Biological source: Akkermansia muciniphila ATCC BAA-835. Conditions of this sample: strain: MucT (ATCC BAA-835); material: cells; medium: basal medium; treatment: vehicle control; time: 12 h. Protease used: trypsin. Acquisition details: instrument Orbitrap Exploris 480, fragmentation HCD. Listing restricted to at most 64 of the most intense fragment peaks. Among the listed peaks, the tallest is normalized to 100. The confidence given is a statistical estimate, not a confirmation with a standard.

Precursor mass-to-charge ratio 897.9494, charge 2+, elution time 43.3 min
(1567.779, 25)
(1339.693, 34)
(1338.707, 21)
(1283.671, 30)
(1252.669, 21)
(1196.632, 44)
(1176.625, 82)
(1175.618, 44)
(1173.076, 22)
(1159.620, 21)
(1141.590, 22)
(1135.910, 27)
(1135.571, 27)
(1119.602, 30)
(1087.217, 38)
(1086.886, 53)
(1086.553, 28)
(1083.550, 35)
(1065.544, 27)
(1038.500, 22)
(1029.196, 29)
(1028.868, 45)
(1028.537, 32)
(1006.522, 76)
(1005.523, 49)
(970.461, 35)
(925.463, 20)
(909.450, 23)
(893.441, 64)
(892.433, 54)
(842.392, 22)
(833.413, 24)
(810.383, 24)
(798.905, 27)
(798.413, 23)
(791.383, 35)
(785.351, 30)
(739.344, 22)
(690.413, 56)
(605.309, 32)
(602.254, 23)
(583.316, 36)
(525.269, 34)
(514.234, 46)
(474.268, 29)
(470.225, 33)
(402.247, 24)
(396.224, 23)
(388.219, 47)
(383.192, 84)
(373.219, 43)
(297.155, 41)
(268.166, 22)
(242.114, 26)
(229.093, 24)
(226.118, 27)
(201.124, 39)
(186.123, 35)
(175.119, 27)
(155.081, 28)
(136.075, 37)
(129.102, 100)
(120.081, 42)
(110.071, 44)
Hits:
1. EVGGNYGLLTWMTPTR (high)
Precursor error: +4.0 ppm
Matched intensity: 20%
From protein: Homoserine O-acetyltransferase (metXA, B2ULH3)
Location: 247-262
Protein's organism: Akkermansia muciniphila
Explained peaks:
imm. Y	136.08
y1	175.12
a2	201.12
y3	373.22
y4	474.27
b6-H2O	602.25
y5	605.31
y6	791.38
y15^2+	833.41
y7	892.43
y8	1005.52
y10	1175.62
y11	1338.71